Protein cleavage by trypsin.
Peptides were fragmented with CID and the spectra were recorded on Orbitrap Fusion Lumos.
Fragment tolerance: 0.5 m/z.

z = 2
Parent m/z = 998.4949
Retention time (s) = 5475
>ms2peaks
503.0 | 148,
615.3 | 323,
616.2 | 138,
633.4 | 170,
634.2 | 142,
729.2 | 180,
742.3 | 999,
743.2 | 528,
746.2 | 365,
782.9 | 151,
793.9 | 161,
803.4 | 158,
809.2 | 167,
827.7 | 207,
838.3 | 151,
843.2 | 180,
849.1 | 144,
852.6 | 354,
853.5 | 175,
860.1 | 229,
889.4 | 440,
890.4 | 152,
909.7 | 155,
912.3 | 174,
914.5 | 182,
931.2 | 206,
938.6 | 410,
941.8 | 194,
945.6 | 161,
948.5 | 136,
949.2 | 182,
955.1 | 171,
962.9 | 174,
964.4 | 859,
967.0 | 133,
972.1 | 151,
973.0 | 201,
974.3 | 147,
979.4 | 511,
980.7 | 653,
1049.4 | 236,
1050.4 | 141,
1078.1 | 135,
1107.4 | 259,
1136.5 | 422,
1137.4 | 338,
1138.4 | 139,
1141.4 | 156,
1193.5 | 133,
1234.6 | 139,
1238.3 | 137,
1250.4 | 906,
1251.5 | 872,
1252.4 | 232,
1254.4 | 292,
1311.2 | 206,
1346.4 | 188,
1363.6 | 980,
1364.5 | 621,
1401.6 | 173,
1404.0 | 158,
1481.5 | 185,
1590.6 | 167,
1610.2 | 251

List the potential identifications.
#1 EYINIINSC[Carbamidomethyl]FPEEIVR (99%)

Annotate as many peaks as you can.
[(729.2, "b6-NH3"), (742.3, "y6"), (743.2, "y6 isotope"), (746.2, "b6"), (852.6, "y14^2"), (889.4, "y7"), (890.4, "y7 isotope"), (1049.4, "y8"), (1050.4, "y8 isotope"), (1107.4, "b9"), (1136.5, "y9"), (1137.4, "y9 isotope"), (1250.4, "y10"), (1251.5, "y10 isotope"), (1254.4, "b10"), (1363.6, "y11"), (1364.5, "y11 isotope"), (1590.6, "y13")]

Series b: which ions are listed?
b6, b9 and b10.

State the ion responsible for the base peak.
That peak, m/z 742.3, is y6: the last 6 residues (PEEIVR), charge 1+.

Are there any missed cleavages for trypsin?
No missed cleavages.